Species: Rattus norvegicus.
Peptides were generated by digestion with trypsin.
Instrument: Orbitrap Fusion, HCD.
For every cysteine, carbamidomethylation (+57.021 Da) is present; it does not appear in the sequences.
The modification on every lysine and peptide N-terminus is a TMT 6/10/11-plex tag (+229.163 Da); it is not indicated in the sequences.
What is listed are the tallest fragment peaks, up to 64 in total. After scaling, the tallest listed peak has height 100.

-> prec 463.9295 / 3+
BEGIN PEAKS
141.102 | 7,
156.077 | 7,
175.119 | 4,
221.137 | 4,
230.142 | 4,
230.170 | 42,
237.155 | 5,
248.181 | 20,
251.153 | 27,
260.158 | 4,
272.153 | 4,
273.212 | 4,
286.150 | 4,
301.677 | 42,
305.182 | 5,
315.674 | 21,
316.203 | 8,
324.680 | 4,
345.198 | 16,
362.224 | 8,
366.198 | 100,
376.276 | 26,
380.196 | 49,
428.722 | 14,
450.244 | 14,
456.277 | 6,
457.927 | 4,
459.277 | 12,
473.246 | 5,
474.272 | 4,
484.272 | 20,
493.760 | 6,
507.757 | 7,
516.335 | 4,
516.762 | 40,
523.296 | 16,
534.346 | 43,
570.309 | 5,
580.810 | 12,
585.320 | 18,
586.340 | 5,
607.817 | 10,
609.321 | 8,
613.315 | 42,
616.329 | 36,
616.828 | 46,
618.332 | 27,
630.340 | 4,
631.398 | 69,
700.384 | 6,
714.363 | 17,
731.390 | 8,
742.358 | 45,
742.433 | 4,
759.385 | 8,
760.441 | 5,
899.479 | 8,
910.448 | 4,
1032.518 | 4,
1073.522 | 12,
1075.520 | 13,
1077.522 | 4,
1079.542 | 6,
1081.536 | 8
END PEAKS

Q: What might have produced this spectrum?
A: DREEPASK
Confidence: 99%
Lower-ranked matches: none

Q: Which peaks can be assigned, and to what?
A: 230.170 -> whole tag, 251.153 -> b2^2+, 286.150 -> internal RE, 315.674 -> b3^2+, 316.203 -> y4^2+, 345.198 -> b1, 376.276 -> y1, 380.196 -> b4^2+, 428.722 -> b5^2+, 457.927 -> precursor-18^3+, 484.272 -> b2-17, 507.757 -> b7^2+, 516.335 -> y3-18, 523.296 -> y7^2+, 534.346 -> y3, 613.315 -> b3-17, 630.340 -> b3, 631.398 -> y4, 731.390 -> a4, 742.358 -> b4-17, 742.433 -> y5-18, 759.385 -> b4, 760.441 -> y5, 910.448 -> b6-17

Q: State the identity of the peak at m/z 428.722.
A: The ion at m/z 428.722 is b5^2+, corresponding to the first 5 residues (DREEP), charge 2+.

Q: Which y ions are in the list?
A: y1, y3, y4, y5 and y7.

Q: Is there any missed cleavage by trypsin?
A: The sequence shows 1: after R2.